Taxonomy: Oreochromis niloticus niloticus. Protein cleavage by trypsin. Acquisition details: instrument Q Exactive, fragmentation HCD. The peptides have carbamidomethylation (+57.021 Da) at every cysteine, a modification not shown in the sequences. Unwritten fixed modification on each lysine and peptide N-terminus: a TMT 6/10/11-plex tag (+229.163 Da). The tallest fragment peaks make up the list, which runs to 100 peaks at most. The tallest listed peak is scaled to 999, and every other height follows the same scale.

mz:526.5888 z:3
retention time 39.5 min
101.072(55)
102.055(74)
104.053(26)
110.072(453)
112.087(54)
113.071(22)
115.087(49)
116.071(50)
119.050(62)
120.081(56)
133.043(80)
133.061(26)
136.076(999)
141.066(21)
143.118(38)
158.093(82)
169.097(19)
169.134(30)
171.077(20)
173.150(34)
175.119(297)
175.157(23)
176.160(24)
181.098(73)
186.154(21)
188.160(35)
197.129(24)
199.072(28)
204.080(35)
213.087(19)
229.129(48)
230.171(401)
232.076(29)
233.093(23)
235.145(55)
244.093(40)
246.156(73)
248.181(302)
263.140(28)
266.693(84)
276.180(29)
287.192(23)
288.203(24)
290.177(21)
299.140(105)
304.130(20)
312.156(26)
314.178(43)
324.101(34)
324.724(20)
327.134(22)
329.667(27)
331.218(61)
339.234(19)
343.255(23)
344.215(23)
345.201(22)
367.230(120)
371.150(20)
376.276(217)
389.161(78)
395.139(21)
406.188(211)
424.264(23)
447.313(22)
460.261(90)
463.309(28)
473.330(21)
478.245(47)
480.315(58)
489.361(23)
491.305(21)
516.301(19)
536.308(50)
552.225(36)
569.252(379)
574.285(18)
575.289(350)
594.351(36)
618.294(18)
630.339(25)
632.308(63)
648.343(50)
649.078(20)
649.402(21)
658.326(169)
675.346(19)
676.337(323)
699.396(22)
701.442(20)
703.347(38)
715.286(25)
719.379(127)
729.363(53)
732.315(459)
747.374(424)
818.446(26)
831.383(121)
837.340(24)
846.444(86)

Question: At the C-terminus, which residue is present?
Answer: Arginine (R).

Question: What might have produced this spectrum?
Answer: TEDTAVYYCAR (almost certain)

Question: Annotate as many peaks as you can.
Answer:
| m/z | ion |
|---|---|
| 175.12 | y1 +R |
| 246.16 | y2 +A |
| 406.19 | y3 +C |
| 569.25 | y4 +Y |
| 732.32 | y5 +Y |
| 831.38 | y6 +V |
| 331.22 | b1 +T |
| 460.26 | b2 +E |
| 575.29 | b3 +D |
| 676.34 | b4 +T |
| 747.37 | b5 +A |
| 846.44 | b6 +V |
| 158.09 | y1-NH3 |
| 229.13 | y2-NH3 |
| 389.16 | y3-NH3 |
| 552.23 | y4-NH3 |
| 715.29 | y5-NH3 |
| 658.33 | b4-H2O |
| 729.36 | b5-H2O |
| 648.34 | a4 |
| 719.38 | a5 |
| 818.45 | a6 |
| 204.08 | int. CA-CO |
| 232.08 | int. CA |
| 235.15 | int. VY-CO |
| 263.14 | int. VY |
| 299.14 | int. YY-CO |
| 324.10 | int. YC |
| 327.13 | int. YY |
| 395.14 | int. YCA |
| 102.06 | imm E |
| 112.09 | imm R-NH3 |
| 133.04 | imm C(cam) |
| 136.08 | imm Y |
| 230.17 | whole tag |